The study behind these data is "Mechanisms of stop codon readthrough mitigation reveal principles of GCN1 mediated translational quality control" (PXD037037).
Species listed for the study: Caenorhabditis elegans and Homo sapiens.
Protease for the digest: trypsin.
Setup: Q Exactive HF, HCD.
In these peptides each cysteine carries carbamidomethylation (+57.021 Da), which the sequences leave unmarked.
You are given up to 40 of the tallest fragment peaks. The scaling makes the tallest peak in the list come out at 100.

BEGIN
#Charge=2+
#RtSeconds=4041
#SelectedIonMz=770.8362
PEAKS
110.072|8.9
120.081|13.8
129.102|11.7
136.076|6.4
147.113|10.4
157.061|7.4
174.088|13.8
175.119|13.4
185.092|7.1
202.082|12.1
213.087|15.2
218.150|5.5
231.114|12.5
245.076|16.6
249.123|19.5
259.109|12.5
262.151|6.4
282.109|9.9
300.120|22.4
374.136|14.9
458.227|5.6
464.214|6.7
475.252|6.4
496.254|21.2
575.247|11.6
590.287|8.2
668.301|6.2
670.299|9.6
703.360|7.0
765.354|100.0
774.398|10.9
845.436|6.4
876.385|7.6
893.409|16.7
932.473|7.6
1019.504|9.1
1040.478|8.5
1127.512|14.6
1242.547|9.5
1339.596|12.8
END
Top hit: NSPDSFQPGDYASR
Confidence in the match: 99%
PTMs: none
Precursor mass error: -0.7 ppm
Cleavages seen: 10 of 13
Protein: AP-2 complex subunit alpha (apa-2, Q22601)
Measured neutral mass: 1539.658 Da
Labelled peaks:
| m/z | ion |
|---|---|
| 175.119 | y1 +R |
| 262.151 | y2 +S |
| 496.254 | y4 +YA |
| 668.301 | y6 +GD |
| 765.354 | y7 +P |
| 893.409 | y8 +Q |
| 1040.478 | y9 +F |
| 1127.512 | y10 +S |
| 1242.547 | y11 +D |
| 1339.596 | y12 +P |
| 670.299 | y12²⁺ |
| 202.082 | b2 +NS |
| 876.385 | y8-NH3 |
| 282.109 | b3-NH3 |
| 174.088 | a2 |
| 185.092 | int. SP |
| 213.087 | int. PD |
| 300.120 | int. SPD |
| 575.247 | int. PDSFQ |
| 120.081 | imm F |
| 136.076 | imm Y |
Probable second peptide in the scan: EFDESSAALDQEAK (2+), giving y1 147.113, y2 218.150, y4 475.252, y6 703.360, y7 774.398, y8 845.436, y9 932.473, y10 1019.504